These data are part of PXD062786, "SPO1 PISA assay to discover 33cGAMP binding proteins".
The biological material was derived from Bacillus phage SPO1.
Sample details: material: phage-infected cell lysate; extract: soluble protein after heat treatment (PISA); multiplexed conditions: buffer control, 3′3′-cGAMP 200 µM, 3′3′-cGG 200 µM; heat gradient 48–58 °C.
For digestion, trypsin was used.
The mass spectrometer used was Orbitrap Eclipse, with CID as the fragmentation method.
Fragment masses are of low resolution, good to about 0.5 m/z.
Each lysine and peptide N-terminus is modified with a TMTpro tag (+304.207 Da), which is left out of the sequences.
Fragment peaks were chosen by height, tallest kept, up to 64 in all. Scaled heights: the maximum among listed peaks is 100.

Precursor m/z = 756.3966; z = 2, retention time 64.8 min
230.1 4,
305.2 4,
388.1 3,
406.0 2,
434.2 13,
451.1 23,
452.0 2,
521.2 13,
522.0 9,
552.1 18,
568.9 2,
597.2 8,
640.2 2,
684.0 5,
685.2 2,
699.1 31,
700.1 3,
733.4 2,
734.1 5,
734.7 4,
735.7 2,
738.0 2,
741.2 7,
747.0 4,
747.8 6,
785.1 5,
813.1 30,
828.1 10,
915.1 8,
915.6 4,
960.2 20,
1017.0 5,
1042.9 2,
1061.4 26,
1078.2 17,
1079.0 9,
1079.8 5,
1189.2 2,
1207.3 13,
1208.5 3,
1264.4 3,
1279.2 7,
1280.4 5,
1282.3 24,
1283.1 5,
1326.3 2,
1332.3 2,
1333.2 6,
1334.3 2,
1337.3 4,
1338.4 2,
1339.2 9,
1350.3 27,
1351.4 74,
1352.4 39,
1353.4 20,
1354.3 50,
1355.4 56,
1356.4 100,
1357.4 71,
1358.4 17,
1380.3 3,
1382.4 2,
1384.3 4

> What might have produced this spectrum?
EM(diox)SEFTK
Est. probability: 90%

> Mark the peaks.
* 406.0 = a1
* 434.2 = b1 or y1-NH3
* 451.1 = y1
* 452.0 = y1 isotope
* 552.1 = y2
* 568.9 = a2
* 597.2 = b2
* 684.0 = b3
* 699.1 = y3
* 700.1 = y3 isotope
* 785.1 = a4
* 813.1 = b4
* 828.1 = y4
* 915.1 = y5
* 960.2 = b5
* 1061.4 = b6 or y6-NH3
* 1078.2 = y6

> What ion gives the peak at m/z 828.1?
That peak, m/z 828.1, is y4: the last 4 residues (EFTK), charge 1+.

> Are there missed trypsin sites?
No, none.

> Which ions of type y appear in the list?
y1, y2, y3, y4, y5 and y6.